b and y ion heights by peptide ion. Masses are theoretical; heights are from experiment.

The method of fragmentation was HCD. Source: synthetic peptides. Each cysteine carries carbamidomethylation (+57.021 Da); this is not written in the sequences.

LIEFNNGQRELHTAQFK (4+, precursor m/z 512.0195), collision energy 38
147.113 = 70.8 (y1)
227.175 = 52.5 (b2)
294.181 = 100.0 (y2)
366.195 = 24.4 (y6^2)
422.240 = 30.5 (y3)
493.277 = 57.8 (y4)
563.953 = 3.7 (y14^3)
594.325 = 81.2 (y5)
601.302 = 13.5 (b10^2)
657.844 = 30.0 (b11^2)
657.849 = 30.0 (y11^2)
714.871 = 29.7 (y12^2)
731.372 = 42.5 (b6)
731.383 = 42.5 (y6)
771.892 = 50.2 (y13^2)
812.416 = 23.1 (b14^2)
844.468 = 3.9 (y7)
845.426 = 37.9 (y14^2)
909.948 = 13.8 (y15^2)

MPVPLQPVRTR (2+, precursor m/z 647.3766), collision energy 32
175.119 = 12.7 (y1)
229.101 = 21.2 (b2)
276.167 = 2.8 (y2)
328.169 = 53.7 (b3)
425.222 = 1.9 (b4)
432.268 = 3.5 (y3)
483.796 = 100.0 (y8^2)
533.330 = 14.0 (y9^2)
538.306 = 2.4 (b5)
560.321 = 3.2 (b10^2)
581.856 = 27.2 (y10^2)
628.389 = 18.3 (y5)
666.364 = 3.9 (b6)
756.448 = 4.8 (y6)
869.532 = 4.4 (y7)
966.584 = 48.3 (y8)
1018.587 = 1.9 (b9)
1065.653 = 7.6 (y9)
1119.634 = 5.5 (b10)
1162.705 = 1.9 (y10)

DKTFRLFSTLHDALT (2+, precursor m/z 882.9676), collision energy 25
244.129 = 0.9 (b2)
345.177 = 0.9 (b3)
548.793 = 0.9 (b9^2)
556.273 = 11.4 (y5)
605.335 = 1.4 (b10^2)
648.346 = 2.3 (b5)
669.357 = 2.8 (y6)
673.864 = 19.0 (b11^2)
731.378 = 50.8 (b12^2)
761.407 = 2.7 (y13^2)
761.430 = 2.7 (b6)
766.896 = 82.6 (b13^2)
770.404 = 2.2 (y7)
823.438 = 100.0 (b14^2)
825.454 = 10.1 (y14^2)
857.436 = 3.8 (y8)
908.499 = 5.9 (b7)
995.531 = 1.8 (b8)
1096.579 = 3.2 (b9)
1209.663 = 14.7 (b10)
1346.722 = 1.9 (b11)
1420.758 = 1.2 (y12)

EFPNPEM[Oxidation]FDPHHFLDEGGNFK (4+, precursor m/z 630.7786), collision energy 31
147.113 = 12.4 (y1)
233.126 = 1.8 (y4^2)
277.118 = 11.6 (b2)
294.181 = 7.6 (y2)
383.672 = 1.6 (y7^2)
408.224 = 1.5 (y3)
465.246 = 4.2 (y4)
466.558 = 12.5 (y12^3)
488.214 = 1.4 (b4)
522.267 = 23.1 (y5)
582.278 = 24.0 (y10^2)
650.807 = 12.7 (y11^2)
651.310 = 29.6 (y6)
678.300 = 26.0 (y17^3)
699.333 = 100.0 (y12^2)
748.665 = 7.7 (y19^3)
756.847 = 3.6 (y13^2)
766.337 = 26.7 (y7)
830.381 = 9.5 (y14^2)
879.421 = 12.8 (y8)
903.899 = 5.7 (y15^2)
968.420 = 5.2 (y16^2)
1008.413 = 2.3 (b8)
1016.947 = 15.5 (y17^2)
1026.489 = 16.7 (y9)
1163.548 = 18.5 (y10)
1397.660 = 2.2 (y12)

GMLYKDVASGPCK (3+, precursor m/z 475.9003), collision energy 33
147.113 = 11.3 (y1)
189.069 = 27.7 (b2)
202.602 = 6.4 (y3^2)
231.112 = 4.5 (y4^2)
274.628 = 2.2 (y5^2)
302.153 = 12.7 (b3)
307.143 = 20.1 (y2)
404.196 = 73.4 (y3)
461.218 = 53.6 (y4)
465.217 = 4.2 (b4)
481.242 = 31.5 (y9^2)
548.250 = 100.0 (y5)
562.774 = 15.9 (y10^2)
619.287 = 50.8 (y6)
708.339 = 26.3 (b6)
718.355 = 20.3 (y7)
807.407 = 20.2 (b7)
833.382 = 55.5 (y8)
878.444 = 1.3 (b8)
961.477 = 25.9 (y9)
1124.541 = 2.0 (y10)

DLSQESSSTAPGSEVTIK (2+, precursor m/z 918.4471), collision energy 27
147.113 = 4.8 (y1)
229.118 = 11.0 (b2)
260.197 = 2.4 (y2)
316.150 = 3.4 (b3)
361.245 = 10.2 (y3)
444.209 = 4.6 (b4)
460.313 = 5.1 (y4)
573.251 = 14.7 (b5)
589.356 = 2.9 (y5)
660.284 = 5.4 (b6)
676.388 = 1.8 (y6)
733.409 = 2.8 (y7)
747.316 = 3.1 (b7)
760.876 = 2.4 (y15^2)
804.392 = 2.3 (y16^2)
830.462 = 100.0 (y8)
834.348 = 1.7 (b8)
901.499 = 27.4 (y9)
935.395 = 2.7 (b9)
1002.547 = 18.5 (y10)
1006.432 = 4.4 (b10)
1089.579 = 22.4 (y11)
1176.611 = 19.6 (y12)
1263.643 = 31.4 (y13)
1392.685 = 15.4 (y14)
1475.650 = 0.6 (b15)
1520.744 = 0.9 (y15)
1607.776 = 0.9 (y16)

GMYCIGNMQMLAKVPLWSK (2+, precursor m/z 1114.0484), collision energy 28
147.113 = 3.8 (y1)
234.145 = 10.6 (y2)
352.133 = 2.1 (b3)
420.224 = 16.4 (y3)
512.163 = 10.1 (b4)
533.308 = 3.1 (y4)
625.247 = 3.6 (b5)
630.361 = 100.0 (y5)
729.429 = 15.7 (y6)
801.928 = 7.3 (y14^2)
857.524 = 10.3 (y7)
858.470 = 7.2 (y15^2)
927.352 = 3.1 (b8)
928.561 = 12.5 (y8)
938.486 = 14.6 (y16^2)
997.480 = 2.7 (b17^2)
1020.017 = 11.8 (y17^2)
1041.646 = 13.6 (y9)
1172.686 = 11.0 (y10)
1300.745 = 8.5 (y11)
1370.572 = 3.2 (b12)
1431.785 = 3.3 (y12)
1597.736 = 26.1 (b14)
1602.849 = 14.0 (y14)

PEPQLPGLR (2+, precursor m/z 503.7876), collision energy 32
175.119 = 4.7 (y1)
221.642 = 0.9 (y4^2)
227.103 = 34.2 (b2)
342.214 = 1.5 (y6^2)
345.224 = 1.7 (y3)
390.740 = 86.6 (y7^2)
442.277 = 43.9 (y4)
452.214 = 1.4 (b4)
555.361 = 26.4 (y5)
565.298 = 1.2 (b5)
683.420 = 12.2 (y6)
780.473 = 100.0 (y7)
909.515 = 6.4 (y8)

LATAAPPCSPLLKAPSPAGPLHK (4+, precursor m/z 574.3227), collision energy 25
147.113 = 1.3 (y1)
185.128 = 10.5 (b2)
284.172 = 0.7 (y2)
286.176 = 4.3 (b3)
311.687 = 0.6 (y6^2)
357.213 = 3.8 (b4)
360.214 = 8.1 (y7^2)
428.250 = 10.0 (b5)
452.256 = 4.6 (y9^2)
475.957 = 10.7 (y14^3)
487.775 = 2.3 (y10^2)
494.309 = 0.8 (y4)
504.968 = 2.4 (y15^3)
525.303 = 1.1 (b6)
551.330 = 2.6 (y5)
551.822 = 1.1 (y11^2)
590.663 = 4.6 (y17^3)
608.364 = 2.1 (y12^2)
622.356 = 2.5 (b7)
622.367 = 2.5 (y6)
623.013 = 100.0 (y18^3)
646.693 = 16.1 (y19^3)
664.906 = 1.0 (y13^2)
704.054 = 3.4 (y21^3)
713.432 = 18.8 (y14^2)
719.420 = 3.2 (y7)
727.733 = 1.4 (y22^3)
756.948 = 5.4 (y15^2)
782.387 = 1.3 (b8)
806.452 = 1.1 (y8)
836.958 = 1.4 (b17^2)
836.964 = 1.4 (y16^2)
885.490 = 6.8 (y17^2)
903.505 = 4.4 (y9)
934.017 = 7.4 (y18^2)
969.535 = 0.9 (y19^2)
974.542 = 1.5 (y10)

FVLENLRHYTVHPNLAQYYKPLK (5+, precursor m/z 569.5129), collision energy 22
147.113 = 6.3 (y1)
247.144 = 100.0 (b2)
357.250 = 4.9 (y3)
360.228 = 4.5 (b3)
406.239 = 4.4 (y6^2)
436.753 = 2.1 (b7^2)
445.587 = 74.0 (y11^3)
489.271 = 2.3 (b4)
491.273 = 1.9 (y12^3)
503.937 = 6.1 (b12^3)
505.283 = 2.4 (b8^2)
505.787 = 4.2 (y8^2)
524.296 = 1.6 (y13^3)
557.979 = 2.1 (y14^3)
562.329 = 4.2 (y9^2)
574.302 = 4.7 (b14^3)
611.997 = 2.4 (b15^3)
612.333 = 7.6 (y15^3)
619.351 = 4.1 (y10^2)
635.676 = 1.9 (b16^3)
637.338 = 4.3 (b10^2)
648.408 = 5.0 (y5)
658.019 = 4.7 (y16^3)
667.877 = 17.5 (y11^2)
678.362 = 6.4 (b17^3)
686.872 = 1.7 (b11^2)
716.398 = 2.7 (b6)
755.402 = 25.0 (b12^2)
785.762 = 2.3 (y19^3)
811.471 = 4.9 (y6)
828.776 = 4.2 (y20^3)
939.530 = 3.4 (y7)

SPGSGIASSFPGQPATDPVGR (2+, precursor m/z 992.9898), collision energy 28
175.119 = 2.5 (y1)
185.092 = 2.2 (b2)
232.140 = 6.5 (y2)
242.114 = 2.2 (b3)
329.146 = 3.2 (b4)
386.167 = 4.8 (b5)
428.262 = 52.3 (y4)
499.251 = 18.8 (b6)
499.257 = 18.8 (y10^2)
543.289 = 8.2 (y5)
547.783 = 2.7 (y11^2)
570.288 = 20.6 (b7)
621.317 = 4.0 (y12^2)
644.336 = 5.5 (y6)
657.320 = 6.6 (b8)
715.373 = 2.1 (y7)
744.352 = 7.4 (b9)
812.426 = 60.7 (y8)
891.421 = 25.7 (b10)
900.947 = 3.8 (y19^2)
940.485 = 4.0 (y9)
949.474 = 9.6 (y20^2)
997.506 = 8.6 (y10)
1045.495 = 0.9 (b12)
1094.559 = 100.0 (y11)
1173.553 = 14.4 (b13)
1241.627 = 17.8 (y12)
1328.659 = 15.0 (y13)
1341.643 = 1.1 (b15)
1415.691 = 22.7 (y14)
1486.729 = 17.5 (y15)
1557.718 = 4.2 (b17)
1656.834 = 0.7 (y17)

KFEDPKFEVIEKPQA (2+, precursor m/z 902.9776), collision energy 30
315.166 = 100.0 (y3)
443.261 = 12.4 (y4)
520.240 = 50.2 (b4)
572.304 = 9.9 (y5)
685.388 = 8.2 (y6)
745.388 = 7.9 (b6)
858.454 = 6.4 (b14^2)
1021.499 = 7.6 (b8)
1120.567 = 9.8 (b9)
1233.651 = 9.0 (b10)
1285.715 = 15.9 (y11)
1362.694 = 10.8 (b11)
1490.789 = 12.0 (b12)

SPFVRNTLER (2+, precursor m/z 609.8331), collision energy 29
175.119 = 100.0 (y1)
185.092 = 6.8 (b2)
332.160 = 10.6 (b3)
517.791 = 7.1 (y8^2)
518.293 = 7.7 (y4)
587.330 = 6.8 (b5)
632.336 = 8.7 (y5)
915.505 = 18.7 (b8)
1044.547 = 72.7 (b9)